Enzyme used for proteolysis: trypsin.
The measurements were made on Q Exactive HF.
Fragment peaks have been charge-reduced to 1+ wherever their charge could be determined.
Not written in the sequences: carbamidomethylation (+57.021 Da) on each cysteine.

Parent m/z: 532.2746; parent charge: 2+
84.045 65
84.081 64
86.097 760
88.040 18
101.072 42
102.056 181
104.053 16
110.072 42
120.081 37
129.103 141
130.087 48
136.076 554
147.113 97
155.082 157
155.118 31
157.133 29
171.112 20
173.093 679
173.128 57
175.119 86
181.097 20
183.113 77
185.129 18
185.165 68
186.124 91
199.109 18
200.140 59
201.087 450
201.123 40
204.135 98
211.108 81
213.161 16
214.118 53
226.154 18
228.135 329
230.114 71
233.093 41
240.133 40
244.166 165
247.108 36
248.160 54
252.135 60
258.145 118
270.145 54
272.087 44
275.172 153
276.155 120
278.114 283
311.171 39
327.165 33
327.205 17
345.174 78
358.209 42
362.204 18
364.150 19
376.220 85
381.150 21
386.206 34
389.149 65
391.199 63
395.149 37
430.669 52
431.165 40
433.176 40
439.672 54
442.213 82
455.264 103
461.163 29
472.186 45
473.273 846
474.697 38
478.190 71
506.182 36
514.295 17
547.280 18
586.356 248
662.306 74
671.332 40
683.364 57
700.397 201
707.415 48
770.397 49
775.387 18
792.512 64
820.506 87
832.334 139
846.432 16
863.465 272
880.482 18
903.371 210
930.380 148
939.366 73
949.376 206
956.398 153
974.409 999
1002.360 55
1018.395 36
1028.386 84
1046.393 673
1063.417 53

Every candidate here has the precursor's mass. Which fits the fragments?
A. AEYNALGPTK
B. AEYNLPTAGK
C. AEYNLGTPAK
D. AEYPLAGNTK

(B)

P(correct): 99%
Peak assignments:
147.113	y1
204.135	y2
275.172	y3
376.220	y4
473.273	y5
586.356	y6
700.397	y7
863.465	y8
201.087	b2
364.150	b3
478.190	b4
129.103	y1-H2O
130.087	y1-NH3
186.124	y2-H2O
258.145	y3-NH3
358.209	y4-H2O
455.264	y5-H2O
228.135	y5-H2O^2+
846.432	y8-NH3
461.163	b4-NH3
173.093	a2
171.112	int PT-CO
181.097	int PT-H2O
199.109	int PT
230.114	int TAG
252.135	int PTA-H2O
270.145	int PTA
278.114	int YN
327.165	int PTAG
391.199	int YNL
84.045	immonium E-H2O
84.081	immonium K-NH3
86.097	immonium L/I
102.056	immonium E
136.076	immonium Y